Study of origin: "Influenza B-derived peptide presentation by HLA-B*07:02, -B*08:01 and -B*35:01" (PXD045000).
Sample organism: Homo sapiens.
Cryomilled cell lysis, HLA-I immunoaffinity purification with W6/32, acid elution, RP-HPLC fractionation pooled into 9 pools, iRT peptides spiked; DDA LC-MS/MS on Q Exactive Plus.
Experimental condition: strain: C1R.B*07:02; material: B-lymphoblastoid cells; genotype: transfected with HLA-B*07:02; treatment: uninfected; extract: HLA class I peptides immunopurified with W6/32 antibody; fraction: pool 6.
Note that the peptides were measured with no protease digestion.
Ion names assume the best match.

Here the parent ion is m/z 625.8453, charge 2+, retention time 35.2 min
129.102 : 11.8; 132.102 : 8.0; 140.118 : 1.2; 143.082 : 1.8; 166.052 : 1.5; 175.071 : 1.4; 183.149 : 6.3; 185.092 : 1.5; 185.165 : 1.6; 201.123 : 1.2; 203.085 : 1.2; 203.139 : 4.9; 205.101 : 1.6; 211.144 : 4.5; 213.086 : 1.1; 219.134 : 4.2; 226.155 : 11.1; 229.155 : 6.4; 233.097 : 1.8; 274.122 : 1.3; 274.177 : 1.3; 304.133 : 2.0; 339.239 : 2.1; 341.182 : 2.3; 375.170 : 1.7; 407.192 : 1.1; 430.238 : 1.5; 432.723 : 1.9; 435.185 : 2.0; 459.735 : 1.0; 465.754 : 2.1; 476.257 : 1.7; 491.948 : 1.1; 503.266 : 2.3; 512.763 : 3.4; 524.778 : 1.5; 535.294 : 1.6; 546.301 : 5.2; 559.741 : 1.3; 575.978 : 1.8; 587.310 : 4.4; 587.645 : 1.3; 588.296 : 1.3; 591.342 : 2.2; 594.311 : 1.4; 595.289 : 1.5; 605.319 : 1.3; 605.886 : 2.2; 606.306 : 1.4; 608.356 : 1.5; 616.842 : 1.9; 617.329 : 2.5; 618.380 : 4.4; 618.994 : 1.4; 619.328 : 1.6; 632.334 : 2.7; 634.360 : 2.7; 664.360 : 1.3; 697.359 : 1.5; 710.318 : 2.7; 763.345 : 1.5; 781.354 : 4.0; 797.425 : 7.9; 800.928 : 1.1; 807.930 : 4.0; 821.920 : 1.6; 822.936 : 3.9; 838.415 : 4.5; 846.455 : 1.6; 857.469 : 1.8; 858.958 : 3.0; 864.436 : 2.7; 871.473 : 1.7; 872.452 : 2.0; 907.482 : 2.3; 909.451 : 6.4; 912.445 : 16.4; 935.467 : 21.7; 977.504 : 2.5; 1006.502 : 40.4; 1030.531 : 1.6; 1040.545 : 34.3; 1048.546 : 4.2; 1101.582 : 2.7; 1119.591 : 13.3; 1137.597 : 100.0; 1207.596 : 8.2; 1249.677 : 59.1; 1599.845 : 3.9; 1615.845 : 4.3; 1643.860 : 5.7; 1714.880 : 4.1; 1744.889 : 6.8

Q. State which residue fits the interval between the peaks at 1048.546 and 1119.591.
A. A difference of 71.045 is observed; it matches alanine (A), residue mass 71.037.

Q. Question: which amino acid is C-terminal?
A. Leucine or isoleucine, written L/I.

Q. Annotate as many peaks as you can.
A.
| m/z | ion |
|---|---|
| 132.10 | y1 |
| 143.08 | int AA |
| 183.15 | a2 |
| 203.09 | int MA |
| 203.14 | y2 |
| 205.10 | int TM-CO |
| 211.14 | b2 |
| 226.16 | int PK |
| 233.10 | int TM |
| 274.12 | int MAA |
| 274.18 | y3 |
| 304.13 | int TMA |
| 339.24 | b3 |
| 341.18 | int PKD |
| 375.17 | int TMAA |
| 407.19 | int KDY |
| 524.78 | b9 2+ |
| 616.84 | prec-H2O 2+ |
| 617.33 | b5 |
| 634.36 | y6 |
| 797.43 | y7 |
| 912.45 | y8 |
| 977.50 | b8 |
| 1030.53 | b9-H2O |
| 1040.55 | y9 |
| 1048.55 | b9 |
| 1101.58 | b10-H2O |
| 1119.59 | b10 |
| 1137.60 | y10 |

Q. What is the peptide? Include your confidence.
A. IPKDYKTMAAL
ID confidence: confident

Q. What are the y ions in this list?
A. y1, y2, y3, y6, y7, y8, y9 and y10.

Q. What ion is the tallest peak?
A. Peak m/z 1137.597 -> y10: the last 10 residues (PKDYKTMAAL), charge 1+.

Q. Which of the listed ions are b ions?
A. b2, b3, b5, b8, b9 and b10.

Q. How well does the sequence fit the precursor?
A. The calculated value is m/z 625.8443, and the resulting error is +1.6 ppm.